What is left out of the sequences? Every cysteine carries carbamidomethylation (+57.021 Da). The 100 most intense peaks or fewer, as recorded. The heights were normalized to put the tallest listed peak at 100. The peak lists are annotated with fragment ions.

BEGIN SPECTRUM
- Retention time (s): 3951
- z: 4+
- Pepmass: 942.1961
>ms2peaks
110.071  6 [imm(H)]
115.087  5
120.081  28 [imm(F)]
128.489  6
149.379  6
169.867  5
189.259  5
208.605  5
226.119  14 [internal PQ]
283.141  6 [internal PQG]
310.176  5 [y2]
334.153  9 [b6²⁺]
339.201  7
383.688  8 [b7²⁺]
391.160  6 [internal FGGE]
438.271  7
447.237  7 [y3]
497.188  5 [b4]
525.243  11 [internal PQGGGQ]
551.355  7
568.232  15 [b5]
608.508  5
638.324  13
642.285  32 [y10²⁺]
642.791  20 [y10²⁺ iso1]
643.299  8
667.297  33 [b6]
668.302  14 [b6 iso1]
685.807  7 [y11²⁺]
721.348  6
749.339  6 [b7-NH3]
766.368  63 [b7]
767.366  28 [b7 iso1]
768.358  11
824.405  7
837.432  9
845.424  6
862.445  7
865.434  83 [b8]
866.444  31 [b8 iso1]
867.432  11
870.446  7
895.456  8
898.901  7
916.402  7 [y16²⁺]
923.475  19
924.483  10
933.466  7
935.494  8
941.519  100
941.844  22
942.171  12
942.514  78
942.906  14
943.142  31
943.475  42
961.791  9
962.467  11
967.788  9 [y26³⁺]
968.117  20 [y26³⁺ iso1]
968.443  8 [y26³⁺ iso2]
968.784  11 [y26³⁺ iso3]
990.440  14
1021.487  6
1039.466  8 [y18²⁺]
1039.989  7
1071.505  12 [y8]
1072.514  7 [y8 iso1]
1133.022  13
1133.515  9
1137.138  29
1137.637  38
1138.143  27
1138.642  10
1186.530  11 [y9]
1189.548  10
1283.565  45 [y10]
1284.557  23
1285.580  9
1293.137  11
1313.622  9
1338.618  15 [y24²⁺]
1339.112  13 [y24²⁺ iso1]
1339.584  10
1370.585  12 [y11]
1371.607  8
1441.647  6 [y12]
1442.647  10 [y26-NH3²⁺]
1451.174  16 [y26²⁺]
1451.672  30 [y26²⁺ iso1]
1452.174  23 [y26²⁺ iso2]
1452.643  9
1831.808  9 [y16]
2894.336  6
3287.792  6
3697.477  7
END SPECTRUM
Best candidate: CAHQAVVVPQGGGQLWVFGGEFASPN(+0.98)GEQFYHYK (90%)
Modifications: deamidation on N26; Elemental formula: C173H241N45O49S; Theoretical neutral mass: 3764.7471 Da; Cleavages seen: 15 of 33; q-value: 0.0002; Protein's organism: Homo sapiens; Neutral mass: 3764.755 Da; Residues the ladder does not order: C1-Q4, P9-Q10, G11-W16, V17-F18, G19-F22, G27-Y31, Y33-K34

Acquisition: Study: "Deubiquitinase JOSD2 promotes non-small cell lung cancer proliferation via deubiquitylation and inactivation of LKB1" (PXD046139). The sample was sourced from Homo sapiens. Conditions of this sample: material: cell lysate affinity pull-down. The proteins had been digested by trypsin. Fragmentation was carried out by HCD, with Q Exactive Plus as the instrument.